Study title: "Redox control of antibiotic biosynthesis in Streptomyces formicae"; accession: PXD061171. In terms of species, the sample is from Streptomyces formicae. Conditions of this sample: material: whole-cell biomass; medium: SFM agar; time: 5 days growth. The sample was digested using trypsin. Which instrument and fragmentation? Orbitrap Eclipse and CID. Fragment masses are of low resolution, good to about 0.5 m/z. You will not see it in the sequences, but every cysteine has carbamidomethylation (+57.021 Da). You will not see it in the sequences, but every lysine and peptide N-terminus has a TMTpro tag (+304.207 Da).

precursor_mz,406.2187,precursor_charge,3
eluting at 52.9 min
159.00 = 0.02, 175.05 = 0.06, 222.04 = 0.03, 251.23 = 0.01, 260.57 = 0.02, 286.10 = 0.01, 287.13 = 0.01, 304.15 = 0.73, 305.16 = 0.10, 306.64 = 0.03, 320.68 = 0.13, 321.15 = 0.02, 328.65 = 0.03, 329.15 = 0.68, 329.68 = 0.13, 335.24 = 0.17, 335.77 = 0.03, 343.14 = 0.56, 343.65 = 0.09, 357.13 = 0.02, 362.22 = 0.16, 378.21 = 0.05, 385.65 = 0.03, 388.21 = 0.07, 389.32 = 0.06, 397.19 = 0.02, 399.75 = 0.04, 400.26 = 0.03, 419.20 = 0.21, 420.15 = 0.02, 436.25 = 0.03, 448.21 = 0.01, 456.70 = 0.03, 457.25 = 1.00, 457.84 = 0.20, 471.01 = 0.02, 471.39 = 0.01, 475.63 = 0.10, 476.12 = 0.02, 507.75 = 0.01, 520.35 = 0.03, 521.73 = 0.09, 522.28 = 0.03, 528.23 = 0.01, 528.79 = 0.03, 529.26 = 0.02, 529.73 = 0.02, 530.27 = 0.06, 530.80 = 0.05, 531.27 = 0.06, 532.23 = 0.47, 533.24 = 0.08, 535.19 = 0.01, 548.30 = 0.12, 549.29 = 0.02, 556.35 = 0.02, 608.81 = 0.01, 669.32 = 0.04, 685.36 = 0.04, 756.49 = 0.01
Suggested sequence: GWHLDER
Probability: 0.99
Other candidates: none found
Elemental formula: C48[13C]7H82N14[15N]2O15
Error: +1.8 ppm
Backbone bonds with an ion: 6 of 6
Source protein: Malate synthase (KY5_6603c, A0A291QIT9)
Organism: Streptomyces formicae
Measured neutral mass: 1215.634 Da
Stretches of unproven order: none
Labelled peaks:
- y1, 175.05
- y2, 304.15
- y5^2+, 335.24
- b3^2+, 343.14
- b1, 362.22
- b4^2+, 399.75
- y3, 419.20
- y3 13C, 420.15
- b5^2+, 457.25
- a2, 520.35
- b6^2+, 521.73
- b2-H2O, 530.27
- y4, 532.23
- y4 13C, 533.24
- b2, 548.30
- b2 13C, 549.29
- y5, 669.32
- b3, 685.36